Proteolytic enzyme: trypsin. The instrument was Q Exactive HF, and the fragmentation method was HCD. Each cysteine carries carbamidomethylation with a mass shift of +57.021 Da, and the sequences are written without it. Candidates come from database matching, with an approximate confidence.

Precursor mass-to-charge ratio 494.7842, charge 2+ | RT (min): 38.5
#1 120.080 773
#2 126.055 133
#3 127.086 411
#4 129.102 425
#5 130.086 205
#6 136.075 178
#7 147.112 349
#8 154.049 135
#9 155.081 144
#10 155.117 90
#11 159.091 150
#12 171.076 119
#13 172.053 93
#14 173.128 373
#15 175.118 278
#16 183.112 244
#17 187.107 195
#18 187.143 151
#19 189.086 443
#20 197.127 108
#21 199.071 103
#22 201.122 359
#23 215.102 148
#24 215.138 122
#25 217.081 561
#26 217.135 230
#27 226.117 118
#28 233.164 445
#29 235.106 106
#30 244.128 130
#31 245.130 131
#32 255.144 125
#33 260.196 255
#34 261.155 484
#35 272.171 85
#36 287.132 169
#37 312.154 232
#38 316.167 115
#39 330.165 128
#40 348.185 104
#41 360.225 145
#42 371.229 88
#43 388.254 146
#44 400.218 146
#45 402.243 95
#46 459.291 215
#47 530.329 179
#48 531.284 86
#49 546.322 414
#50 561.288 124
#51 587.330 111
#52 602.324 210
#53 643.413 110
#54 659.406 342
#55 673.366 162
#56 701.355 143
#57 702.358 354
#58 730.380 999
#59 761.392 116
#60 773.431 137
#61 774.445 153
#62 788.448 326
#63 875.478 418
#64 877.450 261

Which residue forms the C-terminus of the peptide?
Lysine [K].

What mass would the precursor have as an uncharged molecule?
Neutral mass: 987.554 Da; formula: (m/z − 1.00728) × 2.

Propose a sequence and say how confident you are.
LSELSAQLK
Probability: 0.99

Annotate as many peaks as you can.
147.112: y1 | 260.196: y2 | 388.254: y3 | 459.291: y4 | 546.322: y5 | 659.406: y6 | 788.448: y7 | 875.478: y8 | 201.122: b2 | 330.165: b3 | 129.102: y1-H2O | 130.086: y1-NH3 | 371.229: y3-NH3 | 183.112: b2-H2O | 312.154: b3-H2O | 173.128: a2 | 287.132: int. SAQ | 400.218: int. LSAQ

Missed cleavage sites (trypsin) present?
It has none.